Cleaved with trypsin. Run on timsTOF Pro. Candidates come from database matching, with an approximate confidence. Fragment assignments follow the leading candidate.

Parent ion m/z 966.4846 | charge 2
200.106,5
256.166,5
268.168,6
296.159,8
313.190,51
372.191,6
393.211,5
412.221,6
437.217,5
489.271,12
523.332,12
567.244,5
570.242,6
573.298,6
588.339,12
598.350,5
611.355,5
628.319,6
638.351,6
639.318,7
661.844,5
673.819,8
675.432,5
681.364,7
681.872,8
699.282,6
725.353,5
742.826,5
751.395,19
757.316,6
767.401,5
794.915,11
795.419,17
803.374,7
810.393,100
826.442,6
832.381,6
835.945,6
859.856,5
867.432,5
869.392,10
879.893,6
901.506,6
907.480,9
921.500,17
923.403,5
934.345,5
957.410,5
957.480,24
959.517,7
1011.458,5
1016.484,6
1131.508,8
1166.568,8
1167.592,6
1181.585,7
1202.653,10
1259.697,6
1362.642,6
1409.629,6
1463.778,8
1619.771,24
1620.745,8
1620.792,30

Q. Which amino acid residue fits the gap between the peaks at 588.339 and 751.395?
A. The observed gap, 163.056, agrees with the residue mass of tyrosine (Y), 163.063.

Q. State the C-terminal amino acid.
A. Lysine, symbol K.

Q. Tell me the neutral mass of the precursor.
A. 1930.955 Da [(m/z − 1.00728) × 2].

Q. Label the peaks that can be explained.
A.
- y4, 489.27
- y5 +V, 588.34
- y6 +Y, 751.40
- y8 +GI, 921.50
- y12, 1409.63
- y14 +PL, 1619.77
- y14^2, 810.39
- b2 +QA, 200.11
- b3 +I, 313.19
- b5 +PL, 523.33
- b6 +D, 638.35
- b7 +E, 767.40
- b9 +N(deam)E, 1011.46
- b11 +GI, 1181.59
- b3-NH3, 296.16
- b4-NH3, 393.21
- precursor-H2O^2, 957.48
- internal PLDEN(deam), 570.24
- internal PLDEN(deam)E, 699.28

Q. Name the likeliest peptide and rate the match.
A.
1. QAIPLDEN(deam)EGIYVQDVK (prob. 95%)

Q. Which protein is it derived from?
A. Major vault protein (MVP, Q14764), residues 378 to 394.

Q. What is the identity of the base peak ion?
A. The signal at m/z 810.393 corresponds to y14^2, namely the last 14 residues (PLDENEGIYVQDVK), charge 2+.

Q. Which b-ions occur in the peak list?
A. b2, b3, b5, b6, b7, b9 and b11.

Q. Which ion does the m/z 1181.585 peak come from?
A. m/z 1181.585 = b11; the first 11 residues (QAIPLDENEGI), charge 1+.